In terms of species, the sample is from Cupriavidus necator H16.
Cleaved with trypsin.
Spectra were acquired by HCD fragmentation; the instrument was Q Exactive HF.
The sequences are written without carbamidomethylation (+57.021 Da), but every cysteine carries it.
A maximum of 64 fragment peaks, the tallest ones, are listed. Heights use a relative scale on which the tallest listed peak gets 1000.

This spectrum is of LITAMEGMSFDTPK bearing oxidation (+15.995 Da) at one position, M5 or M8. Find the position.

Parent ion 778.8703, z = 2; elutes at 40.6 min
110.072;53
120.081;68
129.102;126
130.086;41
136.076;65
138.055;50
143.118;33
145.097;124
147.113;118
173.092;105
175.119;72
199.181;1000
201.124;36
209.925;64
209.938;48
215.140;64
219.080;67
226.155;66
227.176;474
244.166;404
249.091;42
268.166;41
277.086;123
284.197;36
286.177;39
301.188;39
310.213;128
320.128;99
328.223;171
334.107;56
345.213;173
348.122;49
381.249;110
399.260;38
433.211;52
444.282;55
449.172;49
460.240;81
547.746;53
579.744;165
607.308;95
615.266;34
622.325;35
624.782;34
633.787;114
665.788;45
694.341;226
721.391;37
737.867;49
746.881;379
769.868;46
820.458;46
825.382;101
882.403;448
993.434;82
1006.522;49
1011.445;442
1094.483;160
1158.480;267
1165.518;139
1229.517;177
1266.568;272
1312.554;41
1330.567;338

Site = M5; peptide = LITAM[Oxidation]EGMSFDTPK. Placement on M5 fits y7 at 825.382, y8 at 882.403 and y9 at 1011.445; placement on M8 does not.

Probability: 99%
Marked peaks:
ion	m/z
y1	147.113
y2	244.166
y3	345.213
y4	460.240
y5	607.308
y6	694.341
y7	825.382
y8	882.403
y9	1011.445
y10	1158.480
y10++	579.744
y11	1229.517
y11++	615.266
y12	1330.567
y12++	665.788
b2	227.176
b3	328.223
b4	399.260
y1-H2O	129.102
y1-NH3	130.086
y2-H2O	226.155
y9-H2O	993.434
y10-CH4SO	1094.483
y10-CH4SO++	547.746
y11-CH4SO	1165.518
y12-CH4SO	1266.568
y12-H2O	1312.554
y12-CH4SO++	633.787
b3-H2O	310.213
b4-H2O	381.249
a2	199.181
parent-H2O++	769.868
internal TA-CO	145.097
internal TA	173.092
internal IT	215.140
internal AM[Oxidation]	219.080
internal M[Oxidation]E-CO	249.091
internal ITA-H2O	268.166
internal M[Oxidation]E	277.086
internal ITA	286.177
internal TAM[Oxidation]	320.128
internal M[Oxidation]EG	334.107
internal AM[Oxidation]E	348.122
internal ITAM[Oxidation]	433.211
internal TAM[Oxidation]E	449.172
imm. F	120.081